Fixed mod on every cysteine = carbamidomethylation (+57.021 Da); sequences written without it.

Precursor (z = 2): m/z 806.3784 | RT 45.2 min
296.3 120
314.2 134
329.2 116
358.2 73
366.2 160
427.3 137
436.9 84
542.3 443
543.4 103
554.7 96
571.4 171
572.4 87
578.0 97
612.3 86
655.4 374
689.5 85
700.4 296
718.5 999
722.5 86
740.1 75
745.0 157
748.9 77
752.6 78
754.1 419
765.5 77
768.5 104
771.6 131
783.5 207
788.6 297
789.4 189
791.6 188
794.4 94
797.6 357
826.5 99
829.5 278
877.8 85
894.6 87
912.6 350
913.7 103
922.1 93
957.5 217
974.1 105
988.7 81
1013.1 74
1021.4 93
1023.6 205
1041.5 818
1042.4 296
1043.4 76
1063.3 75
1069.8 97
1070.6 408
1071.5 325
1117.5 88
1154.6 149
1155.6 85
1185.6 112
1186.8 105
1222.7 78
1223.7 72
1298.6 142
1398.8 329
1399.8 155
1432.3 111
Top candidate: NVDEIEEQIDLHAS
How sure: 0.99
Also possible: nothing close
Mods: none
Chemical formula: C67H106N18O28
Calculated mass: 1610.7424 Da
Cleavages seen: 12 of 13
Protein: Uncharacterized protein (ACA1_203630, L8GSY8)
Protein positions: 523-536
Organism: Acanthamoeba castellanii
Precursor neutral mass: 1610.742 Da
Fragment ions: y3+ at 314.2, y4+ at 427.3, y5+ at 542.3, y6+ at 655.4, y7+ at 783.5, y8+ at 912.6, y9+ at 1041.5, y10+ at 1154.6, y10++ at 578.0, y12+ at 1398.8, b3+ at 329.2, b5+ at 571.4, b6+ at 700.4, b7+ at 829.5, b8+ at 957.5, b9+ at 1070.6, b10+ at 1185.6, b11+ at 1298.6, b12++ at 718.5, b13++ at 754.1, y3-H2O+ at 296.3, y7-H2O+ at 765.5, y9-H2O+ at 1023.6, precursor-H2O++ at 797.6, y5+ iso1 at 543.4, b5+ iso1 at 572.4, y8+ iso1 at 913.7, y9+ iso1 at 1042.4, b9+ iso1 at 1071.5, y10+ iso1 at 1155.6, y12+ iso1 at 1399.8

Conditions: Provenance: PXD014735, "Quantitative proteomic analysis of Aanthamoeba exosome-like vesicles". The sample derives from Acanthamoeba castellanii. Sample details: strain: ATCC 30010; material: extracellular vesicles from culture supernatant; medium: PYG medium (proteose peptone yeast extract glucose); extract: exosome-like vesicle protein, trypsin digest, desalted. The peptides result from digestion with trypsin. Acquisition details: instrument LTQ Orbitrap, fragmentation CID. Fragment tolerance: 0.5 m/z.